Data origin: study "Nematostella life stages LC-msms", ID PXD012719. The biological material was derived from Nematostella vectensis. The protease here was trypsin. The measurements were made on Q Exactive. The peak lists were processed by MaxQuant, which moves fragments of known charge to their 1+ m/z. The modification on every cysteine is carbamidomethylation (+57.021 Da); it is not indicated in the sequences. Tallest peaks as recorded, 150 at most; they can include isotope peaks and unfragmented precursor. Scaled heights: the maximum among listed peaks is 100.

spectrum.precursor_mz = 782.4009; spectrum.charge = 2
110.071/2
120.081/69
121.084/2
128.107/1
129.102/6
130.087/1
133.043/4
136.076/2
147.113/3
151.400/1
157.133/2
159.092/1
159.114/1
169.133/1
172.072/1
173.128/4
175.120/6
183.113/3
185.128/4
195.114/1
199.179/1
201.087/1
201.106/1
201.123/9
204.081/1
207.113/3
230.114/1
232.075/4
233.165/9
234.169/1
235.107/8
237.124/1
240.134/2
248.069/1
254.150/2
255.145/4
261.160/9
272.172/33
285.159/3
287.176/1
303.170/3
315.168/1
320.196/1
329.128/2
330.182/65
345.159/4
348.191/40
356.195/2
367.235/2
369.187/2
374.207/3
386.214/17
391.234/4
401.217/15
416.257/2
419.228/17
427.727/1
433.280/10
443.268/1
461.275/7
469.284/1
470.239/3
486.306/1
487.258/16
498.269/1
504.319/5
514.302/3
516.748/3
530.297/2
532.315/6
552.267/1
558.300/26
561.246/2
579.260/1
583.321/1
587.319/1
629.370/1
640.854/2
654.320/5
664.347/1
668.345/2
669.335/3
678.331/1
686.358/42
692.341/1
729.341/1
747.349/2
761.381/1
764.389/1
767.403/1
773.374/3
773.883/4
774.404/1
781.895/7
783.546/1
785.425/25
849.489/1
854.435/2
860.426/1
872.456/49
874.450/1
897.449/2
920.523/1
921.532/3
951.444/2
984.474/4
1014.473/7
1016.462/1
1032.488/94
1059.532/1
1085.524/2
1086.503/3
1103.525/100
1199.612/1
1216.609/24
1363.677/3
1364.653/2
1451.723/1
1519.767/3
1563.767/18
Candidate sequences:
1. LSFLACSVQATNPR (99%)
Precursor error: -0.2 ppm
Intensity explained: 85%
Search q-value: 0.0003
Measured neutral mass: 1562.787 Da
Fragment ions: y(10) 1103.525; y(9) 1032.488; immonium F 120.081; b(3)-H2O 330.182; y(8) 872.456; y(6) 686.358; b(3) 348.191; y(2) 272.172; y(5) 558.300; y(7) 785.425; y(11) 1216.609; y(3) 386.214; int SFLA 419.228; y(4) 487.258; a(4) 433.280; int FL-CO 233.165; b(2) 201.123; int FL 261.160; int SF 235.107; b(4) 461.275; y(9)-H2O 1014.473; y(1) 175.120; b(5) 532.315; a(5) 504.319; y(2)-NH3 255.145; a(2) 173.128; int LA 185.128; int AC 232.075; immonium C(cam) 133.043; precursor-NH3 2+ 773.883; int LAC 345.159; y(10)-NH3 1086.503; y(12) 1363.677; y(6)-NH3 669.335; int SF-CO 207.113; b(5)-H2O 514.302; y(4)-NH3 470.239; y(9) 2+ 516.748; b(2)-H2O 183.113; immonium F isotope 121.084; y(10)-H2O 1085.524; int LA-CO 157.133; y(3)-NH3 369.187; y(6)-H2O 668.345; y(10) 2+ 552.267; y(8)-H2O 2+ 427.727; int FL-CO isotope 234.169; b(4)-H2O 443.268; a(3) 320.196; int SVQ 315.168; b(10)-H2O 1059.532; b(8)-H2O 860.426; b(6) 692.341; a(6) 664.347; int AC-CO 204.081; int CS 248.069